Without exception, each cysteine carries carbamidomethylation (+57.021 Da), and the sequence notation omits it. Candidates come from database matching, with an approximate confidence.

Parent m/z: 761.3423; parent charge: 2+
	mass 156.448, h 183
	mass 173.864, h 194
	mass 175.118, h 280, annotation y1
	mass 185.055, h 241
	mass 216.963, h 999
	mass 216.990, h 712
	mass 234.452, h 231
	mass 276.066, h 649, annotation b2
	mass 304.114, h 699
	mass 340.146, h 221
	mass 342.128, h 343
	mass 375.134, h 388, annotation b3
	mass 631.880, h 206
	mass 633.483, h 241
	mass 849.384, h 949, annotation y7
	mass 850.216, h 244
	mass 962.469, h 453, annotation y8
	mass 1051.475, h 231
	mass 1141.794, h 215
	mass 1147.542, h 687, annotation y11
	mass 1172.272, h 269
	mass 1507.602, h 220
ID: CDVGGALGQSCELR [90%]
Modifications: only the fixed ones | Molecular formula: C59H100N20O23S2 | Calculated monoisotopic mass: 1520.6712 Da | Explained intensity: 38% | Bonds covered: 5 of 13 | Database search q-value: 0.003 | Protein match: Laminin subunit alpha-5 (LAMA5, A0A3Q1MA79) | Position in protein: 826-839 | Organism: Bos taurus | Neutral mass: 1520.670 Da | Order not shown by the fragments: C1-D2, G4-A6, G8-L13

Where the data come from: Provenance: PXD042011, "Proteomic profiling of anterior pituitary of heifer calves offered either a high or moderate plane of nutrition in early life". Material from Bos taurus was analysed. Conditions of this sample: material: anterior pituitary; time: 21 weeks of age. The proteins had been digested by trypsin. Spectra from Q Exactive HF, fragmentation method HCD.